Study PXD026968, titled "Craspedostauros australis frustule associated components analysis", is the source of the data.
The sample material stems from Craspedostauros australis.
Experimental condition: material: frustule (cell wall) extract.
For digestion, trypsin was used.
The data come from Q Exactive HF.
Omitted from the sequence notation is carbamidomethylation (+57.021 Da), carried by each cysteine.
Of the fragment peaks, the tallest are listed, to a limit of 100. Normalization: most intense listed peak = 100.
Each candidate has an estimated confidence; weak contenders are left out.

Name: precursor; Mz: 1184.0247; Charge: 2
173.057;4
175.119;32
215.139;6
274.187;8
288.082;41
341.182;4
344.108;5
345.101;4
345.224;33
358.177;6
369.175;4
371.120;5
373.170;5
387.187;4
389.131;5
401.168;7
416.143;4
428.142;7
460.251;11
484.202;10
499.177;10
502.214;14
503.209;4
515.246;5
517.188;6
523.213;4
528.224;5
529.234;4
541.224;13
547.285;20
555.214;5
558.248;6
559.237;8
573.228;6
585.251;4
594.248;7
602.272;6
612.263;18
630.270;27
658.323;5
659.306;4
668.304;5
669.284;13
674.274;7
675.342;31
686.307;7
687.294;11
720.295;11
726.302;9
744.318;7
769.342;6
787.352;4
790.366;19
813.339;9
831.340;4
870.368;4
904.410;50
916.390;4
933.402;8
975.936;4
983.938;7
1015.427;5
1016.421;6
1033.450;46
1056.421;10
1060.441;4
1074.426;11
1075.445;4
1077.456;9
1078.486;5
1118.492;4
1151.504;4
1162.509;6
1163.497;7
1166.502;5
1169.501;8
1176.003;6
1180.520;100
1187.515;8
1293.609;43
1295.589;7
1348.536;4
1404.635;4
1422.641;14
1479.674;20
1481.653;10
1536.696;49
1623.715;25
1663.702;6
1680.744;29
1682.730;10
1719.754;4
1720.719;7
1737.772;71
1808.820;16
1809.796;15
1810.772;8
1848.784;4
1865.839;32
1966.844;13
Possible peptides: {"DGDLTGAGGSGGEIFENDQSDAVR": "99%"}
Modifications: none; Molecular formula: C95H147N29O42; Monoisotopic mass: 2366.0258 Da; Mass error: +3.8 ppm; Intensity explained: 79%; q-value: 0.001; Measured neutral mass: 2366.035 Da
Fragment annotation:
173.057: b2
175.119: y1
215.139: int LT
274.187: y2
288.082: b3
345.224: y3
373.170: a4
387.187: int GDLT
401.168: b4
460.251: y4
484.202: b5-H2O
502.214: b5
541.224: b6-H2O
547.285: y5
559.237: b6
612.263: b7-H2O
630.270: b7
658.323: y6-NH3
669.284: b8-H2O
675.342: y6
687.294: b8
726.302: b9-H2O
744.318: b9
790.366: y7
813.339: b10-H2O
831.340: b10
870.368: b11-H2O
904.410: y8
933.402: y19++
983.938: y20++
1015.427: y9-H2O
1016.421: y9-NH3
1033.450: y9
1056.421: b13-H2O
1074.426: b13
1162.509: y10-H2O
1163.497: y10-NH3
1169.501: b14-H2O
1180.520: y10
1187.515: b14
1293.609: y11
1404.635: y12-H2O
1422.641: y12
1479.674: y13
1536.696: y14
1623.715: y15
1663.702: y16-NH3
1680.744: y16
1719.754: y17-H2O
1720.719: y17-NH3
1737.772: y17
1808.820: y18
1848.784: y19-NH3
1865.839: y19
1966.844: y20